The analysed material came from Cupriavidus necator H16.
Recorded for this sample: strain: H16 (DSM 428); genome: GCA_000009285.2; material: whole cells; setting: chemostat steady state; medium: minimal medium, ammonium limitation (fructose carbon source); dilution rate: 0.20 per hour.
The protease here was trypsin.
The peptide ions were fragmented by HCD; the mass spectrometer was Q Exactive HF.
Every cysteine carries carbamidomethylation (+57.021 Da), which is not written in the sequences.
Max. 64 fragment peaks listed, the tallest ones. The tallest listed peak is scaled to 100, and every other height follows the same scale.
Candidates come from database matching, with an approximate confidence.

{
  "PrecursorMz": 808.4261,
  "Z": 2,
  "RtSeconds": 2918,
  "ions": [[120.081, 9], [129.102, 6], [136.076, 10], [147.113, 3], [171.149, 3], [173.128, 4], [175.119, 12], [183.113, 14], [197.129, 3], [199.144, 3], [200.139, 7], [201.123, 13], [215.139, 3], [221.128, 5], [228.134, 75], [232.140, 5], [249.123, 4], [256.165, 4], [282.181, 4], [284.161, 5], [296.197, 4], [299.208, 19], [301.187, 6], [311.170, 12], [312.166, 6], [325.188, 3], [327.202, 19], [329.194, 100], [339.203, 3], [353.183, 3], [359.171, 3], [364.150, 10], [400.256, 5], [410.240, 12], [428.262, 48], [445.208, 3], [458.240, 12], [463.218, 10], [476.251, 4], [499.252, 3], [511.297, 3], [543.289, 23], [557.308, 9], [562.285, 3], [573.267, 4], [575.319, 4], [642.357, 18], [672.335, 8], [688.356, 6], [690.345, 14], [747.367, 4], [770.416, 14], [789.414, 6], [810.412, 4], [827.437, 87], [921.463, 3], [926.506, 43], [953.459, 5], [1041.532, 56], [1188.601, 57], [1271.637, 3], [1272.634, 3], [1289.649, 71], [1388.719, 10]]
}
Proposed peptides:
1. AGVVTFDVGQVDVPGR, probability 99%
Modifications: none | Matched intensity: 81% | Backbone bonds with an ion: 12 of 15 | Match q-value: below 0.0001 | Order taken from the database: A1-V3, T5-F6
Identified fragments:
120.081,imm(F)
171.149,internal VV-CO
173.128,internal VT-CO
175.119,y1+
183.113,internal VT-H2O
197.129,internal VP
199.144,internal VV
200.139,a3+
201.123,internal VT
221.128,internal TF-CO
228.134,b3+
232.140,y2+
249.123,internal TF
256.165,internal GVV
299.208,a4+
312.166,y3-NH3+
327.202,b4+
329.194,y3+
364.150,internal TFD
410.240,b5-H2O+
428.262,y4+
463.218,internal VTFD
543.289,y5+
557.308,b6-H2O+
575.319,b6+
642.357,y6+
672.335,b7-H2O+
690.345,b7+
770.416,y7+
789.414,b8+
810.412,y8-NH3+
827.437,y8+
926.506,y9+
1041.532,y10+
1271.637,y12-H2O+
1272.634,y12-H2O+ iso1
1289.649,y12+
1388.719,y13+